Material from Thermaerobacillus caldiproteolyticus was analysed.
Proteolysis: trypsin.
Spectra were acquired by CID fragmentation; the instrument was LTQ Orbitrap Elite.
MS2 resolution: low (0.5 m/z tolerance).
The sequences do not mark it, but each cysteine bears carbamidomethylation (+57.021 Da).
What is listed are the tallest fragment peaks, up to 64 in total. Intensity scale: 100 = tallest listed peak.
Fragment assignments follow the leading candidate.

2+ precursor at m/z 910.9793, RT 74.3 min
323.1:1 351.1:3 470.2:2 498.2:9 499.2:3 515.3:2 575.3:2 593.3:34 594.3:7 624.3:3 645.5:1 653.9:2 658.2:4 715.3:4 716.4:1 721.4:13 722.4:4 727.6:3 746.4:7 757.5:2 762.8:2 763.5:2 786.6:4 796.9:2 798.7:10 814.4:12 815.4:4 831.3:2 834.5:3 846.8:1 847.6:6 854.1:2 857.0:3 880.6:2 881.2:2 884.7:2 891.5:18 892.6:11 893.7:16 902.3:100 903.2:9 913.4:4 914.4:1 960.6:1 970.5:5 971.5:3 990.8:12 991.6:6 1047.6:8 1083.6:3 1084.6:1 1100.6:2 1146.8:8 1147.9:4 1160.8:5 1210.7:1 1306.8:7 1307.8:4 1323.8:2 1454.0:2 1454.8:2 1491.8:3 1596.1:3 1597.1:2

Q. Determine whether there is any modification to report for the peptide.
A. No, none.

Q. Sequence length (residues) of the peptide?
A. It contains 17 residues.

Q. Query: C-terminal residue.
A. R = arginine.

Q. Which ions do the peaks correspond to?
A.
902.3	precursor-H2O 2+
593.3	y5
891.5	y8
721.4	y6
814.4	b8-NH3
990.8	y9
892.6	y8 M+1
798.7	y15 2+
498.2	b5-NH3
1146.8	y11
1306.8	y12
594.3	y5 M+1
991.6	y9 M+1
970.5	b10-NH3
715.3	b7-NH3
722.4	y6 M+1
815.4	b8-NH3 M+1
1147.9	y11 M+1
658.2	b6-NH3
913.4	b9-NH3
1083.6	b11-NH3
351.1	b4-NH3
834.5	y7
971.5	b10-NH3 M+1
499.2	b5-NH3 M+1
727.6	y13 2+
1100.6	b11
653.9	y12 2+
515.3	b5
914.4	b9-NH3 M+1
1084.6	b11-NH3 M+1
1210.7	b12-H2O
716.4	b7-NH3 M+1

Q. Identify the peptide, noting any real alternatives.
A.
1. QPAAFCGVVGLKPTYGR, probability 99%

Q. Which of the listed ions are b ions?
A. b5 and b11.

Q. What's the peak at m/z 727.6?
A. Ion y13 2+ is the peak at m/z 727.6: the last 13 residues (FCGVVGLKPTYGR), charge 2+.

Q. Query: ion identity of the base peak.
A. The ion at m/z 902.3 is precursor-H2O 2+, corresponding to the whole peptide after loss of water.